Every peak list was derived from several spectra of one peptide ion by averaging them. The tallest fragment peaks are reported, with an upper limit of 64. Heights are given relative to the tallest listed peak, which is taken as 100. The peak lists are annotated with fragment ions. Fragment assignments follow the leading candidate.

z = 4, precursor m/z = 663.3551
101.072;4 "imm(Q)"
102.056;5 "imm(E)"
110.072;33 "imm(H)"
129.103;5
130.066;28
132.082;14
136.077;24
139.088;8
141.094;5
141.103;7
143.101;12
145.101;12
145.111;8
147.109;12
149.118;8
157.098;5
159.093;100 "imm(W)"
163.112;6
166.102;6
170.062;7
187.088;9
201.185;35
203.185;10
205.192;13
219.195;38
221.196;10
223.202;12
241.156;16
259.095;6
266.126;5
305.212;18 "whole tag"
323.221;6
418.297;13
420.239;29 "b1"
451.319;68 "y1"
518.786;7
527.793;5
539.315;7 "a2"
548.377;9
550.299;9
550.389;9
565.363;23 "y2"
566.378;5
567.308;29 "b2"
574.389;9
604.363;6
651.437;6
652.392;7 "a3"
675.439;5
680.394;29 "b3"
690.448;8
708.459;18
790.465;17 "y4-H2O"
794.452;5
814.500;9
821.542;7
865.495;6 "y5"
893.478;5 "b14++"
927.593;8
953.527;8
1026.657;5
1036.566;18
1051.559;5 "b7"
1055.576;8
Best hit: (itraq8)-DFLWGGAVAAHQVEGGWNK(itraq8) - 90%
PTMs: an iTRAQ 8-plex tag on the N-terminus and an iTRAQ 8-plex tag on K19 | Molecular formula: C108[13C]14H180N32[15N]2O32 | Species: Escherichia coli | Order taken from the database: W4-A7, V8-E14, G15-W17

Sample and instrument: Sample organism: Escherichia coli. Precursors were fragmented using HCD.